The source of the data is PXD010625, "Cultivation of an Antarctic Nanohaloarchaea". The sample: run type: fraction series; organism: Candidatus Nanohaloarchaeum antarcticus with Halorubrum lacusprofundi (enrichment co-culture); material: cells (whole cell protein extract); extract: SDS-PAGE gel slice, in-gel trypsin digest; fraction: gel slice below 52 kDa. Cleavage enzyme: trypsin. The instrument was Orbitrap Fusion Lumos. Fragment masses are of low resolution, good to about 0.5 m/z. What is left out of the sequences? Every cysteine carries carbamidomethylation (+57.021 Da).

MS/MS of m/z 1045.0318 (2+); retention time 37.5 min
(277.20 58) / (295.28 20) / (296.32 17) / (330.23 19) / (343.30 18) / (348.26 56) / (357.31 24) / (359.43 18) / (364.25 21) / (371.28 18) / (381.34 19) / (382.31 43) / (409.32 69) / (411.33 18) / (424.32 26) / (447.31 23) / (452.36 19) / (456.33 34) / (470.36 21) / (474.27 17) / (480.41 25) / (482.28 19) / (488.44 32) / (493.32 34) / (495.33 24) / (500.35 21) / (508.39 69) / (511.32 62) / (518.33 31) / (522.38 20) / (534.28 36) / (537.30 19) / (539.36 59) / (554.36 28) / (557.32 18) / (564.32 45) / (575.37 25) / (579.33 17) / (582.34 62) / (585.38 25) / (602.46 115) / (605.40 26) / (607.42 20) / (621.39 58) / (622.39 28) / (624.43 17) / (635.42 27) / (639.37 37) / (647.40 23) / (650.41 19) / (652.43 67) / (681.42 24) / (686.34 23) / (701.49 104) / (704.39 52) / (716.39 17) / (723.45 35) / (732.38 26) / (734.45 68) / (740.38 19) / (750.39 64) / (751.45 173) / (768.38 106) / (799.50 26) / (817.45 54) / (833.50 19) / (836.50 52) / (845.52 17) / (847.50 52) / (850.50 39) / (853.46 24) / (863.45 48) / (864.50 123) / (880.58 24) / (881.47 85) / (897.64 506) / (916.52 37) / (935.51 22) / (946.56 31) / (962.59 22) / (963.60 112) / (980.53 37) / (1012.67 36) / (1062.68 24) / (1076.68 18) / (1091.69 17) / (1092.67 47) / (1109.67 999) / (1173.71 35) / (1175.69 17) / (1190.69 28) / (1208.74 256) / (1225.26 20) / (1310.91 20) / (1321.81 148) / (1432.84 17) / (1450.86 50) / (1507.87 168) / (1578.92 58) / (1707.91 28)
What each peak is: {"1109.67": "y10", "897.64": "y8", "1208.74": "y11", "1507.87": "y14", "1321.81": "y12", "864.50": "b8-NH3", "602.46": "y5", "768.38": "b7", "701.49": "y6", "881.47": "b8", "750.39": "b7-H2O", "511.32": "b4", "582.34": "b5", "1578.92": "y15", "621.39": "b6-H2O", "1450.86": "y13", "863.45": "b8-H2O", "1092.67": "y10-NH3", "564.32": "b5-H2O", "382.31": "b3", "639.37": "b6", "980.53": "b9", "1012.67": "y9", "493.32": "b4-H2O", "488.44": "y4", "1707.91": "y16", "622.39": "b6-H2O iso1", "554.36": "a5", "1190.69": "y11-H2O", "585.38": "y5-NH3", "853.46": "a8", "880.58": "y8-NH3", "962.59": "b9-H2O", "470.36": "y4-H2O", "364.25": "b3-H2O", "1432.84": "y13-H2O", "1091.69": "y10-H2O"}
Leading candidate: SFM[Oxidation]EAGELVPDPVVNEIVK
Confidence in the match: 99%
Monoisotopic mass: 2088.0449 Da; Mass error: +2.0 ppm; Explained intensity: 63%; Bonds covered: 12 of 18; Precursor neutral mass: 2088.049 Da